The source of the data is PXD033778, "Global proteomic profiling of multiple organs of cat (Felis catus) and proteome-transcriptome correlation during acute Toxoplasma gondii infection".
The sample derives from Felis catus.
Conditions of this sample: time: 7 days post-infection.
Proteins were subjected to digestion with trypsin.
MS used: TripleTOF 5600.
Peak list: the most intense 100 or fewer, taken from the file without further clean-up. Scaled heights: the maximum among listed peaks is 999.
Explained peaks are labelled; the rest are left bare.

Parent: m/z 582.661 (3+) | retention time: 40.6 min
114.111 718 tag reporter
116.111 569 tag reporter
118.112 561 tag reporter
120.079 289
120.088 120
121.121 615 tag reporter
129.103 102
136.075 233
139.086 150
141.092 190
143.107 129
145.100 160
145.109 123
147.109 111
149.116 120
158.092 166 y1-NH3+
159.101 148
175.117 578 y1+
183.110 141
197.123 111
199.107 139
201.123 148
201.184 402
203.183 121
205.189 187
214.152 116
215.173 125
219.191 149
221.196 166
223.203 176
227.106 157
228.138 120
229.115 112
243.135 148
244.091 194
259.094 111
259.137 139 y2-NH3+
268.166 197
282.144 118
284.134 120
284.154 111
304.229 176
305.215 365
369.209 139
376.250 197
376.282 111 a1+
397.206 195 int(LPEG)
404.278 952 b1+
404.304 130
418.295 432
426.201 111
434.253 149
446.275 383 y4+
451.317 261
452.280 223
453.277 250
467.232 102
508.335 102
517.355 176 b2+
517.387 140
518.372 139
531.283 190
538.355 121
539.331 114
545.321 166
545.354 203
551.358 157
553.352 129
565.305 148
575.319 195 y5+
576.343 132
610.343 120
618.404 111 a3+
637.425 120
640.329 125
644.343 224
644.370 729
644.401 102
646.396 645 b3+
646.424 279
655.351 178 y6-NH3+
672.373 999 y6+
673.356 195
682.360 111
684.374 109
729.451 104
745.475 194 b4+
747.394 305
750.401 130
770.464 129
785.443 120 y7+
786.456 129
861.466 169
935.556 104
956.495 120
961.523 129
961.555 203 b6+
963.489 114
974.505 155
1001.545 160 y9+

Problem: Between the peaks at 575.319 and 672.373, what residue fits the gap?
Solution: That is a gap of 97.054, so it matches proline (P) (residue mass 97.053).

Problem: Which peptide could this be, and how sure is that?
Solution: (+304.21)-VLEVTDLPEGITR (99%)

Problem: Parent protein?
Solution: R3H domain containing 2 (R3HDM2, A0ABI7YIW7), residues 1002 to 1014.

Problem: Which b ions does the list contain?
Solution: b1, b2, b3, b4 and b6.

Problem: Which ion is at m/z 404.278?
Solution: Ion b1+ is the peak at m/z 404.278: the first residue (V), charge 1+.